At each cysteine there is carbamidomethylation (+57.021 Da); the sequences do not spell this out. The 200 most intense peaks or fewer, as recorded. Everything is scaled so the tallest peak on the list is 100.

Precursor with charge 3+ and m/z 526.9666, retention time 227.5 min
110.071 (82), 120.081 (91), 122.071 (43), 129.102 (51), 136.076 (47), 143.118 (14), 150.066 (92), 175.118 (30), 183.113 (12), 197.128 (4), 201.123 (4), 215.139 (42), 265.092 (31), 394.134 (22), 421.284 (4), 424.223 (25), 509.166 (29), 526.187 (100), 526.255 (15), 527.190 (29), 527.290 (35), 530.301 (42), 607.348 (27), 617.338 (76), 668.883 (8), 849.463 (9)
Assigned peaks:
* 175.118 = y1
* 215.139 = a2
* 530.301 = y5
* 617.338 = y6
* 668.883 = y13++
* 849.463 = b8
Matches:
* ELPPLLGELSGLQGR (prob. 0.90)
PTMs: none
Formula: C70H119N19O22
Calculated monoisotopic mass: 1577.8777 Da
Bond coverage: 5 of 14
Source protein: diguanylate cyclase (PP_0129, Q88RK0)
Measured neutral mass: 1577.878 Da
Order not fixed by the main ion series: E1-L2, P3-E8, G11-G14

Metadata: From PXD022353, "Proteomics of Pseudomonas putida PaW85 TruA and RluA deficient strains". Species of origin: Pseudomonas putida KT2440. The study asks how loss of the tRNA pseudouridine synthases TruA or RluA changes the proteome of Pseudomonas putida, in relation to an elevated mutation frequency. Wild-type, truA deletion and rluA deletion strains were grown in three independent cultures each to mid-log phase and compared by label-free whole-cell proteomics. Sample details: strain: PaW85 (KT2440 isogenic); material: whole cells; genotype: rluA deletion; medium: M9 glucose + casamino acids; time: mid-log phase. Protease used: trypsin. Instrument = LTQ Orbitrap XL.